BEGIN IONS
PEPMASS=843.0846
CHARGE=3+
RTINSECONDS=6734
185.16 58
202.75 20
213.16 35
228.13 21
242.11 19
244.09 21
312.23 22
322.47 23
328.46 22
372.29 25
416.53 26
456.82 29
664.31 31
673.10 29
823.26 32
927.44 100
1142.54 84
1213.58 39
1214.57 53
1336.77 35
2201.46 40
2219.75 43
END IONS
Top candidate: VIVNSMSVQDLQASQSAC[+57.0215]YWLK (90%)
Modifications: carbamidomethylation on C18
Molecular formula: C110H175N29O35S2
Theoretical neutral mass: 2526.2247 Da
Matched intensity: 51%
Source protein: Metal cation symporter ZIP14 (Slc39a14, Q75N73)
Neutral mass: 2526.232 Da
Ion assignments: {"185.16": "a2", "213.16": "b2", "244.09": "int QD", "312.23": "b3", "927.44": "y7", "1142.54": "y9", "1213.58": "y10", "1214.57": "y21(2+)"}

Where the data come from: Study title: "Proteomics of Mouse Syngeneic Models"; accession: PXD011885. Sample origin: Mus musculus. Digestion: trypsin. Precursors were fragmented using HCD; instrument: Q Exactive.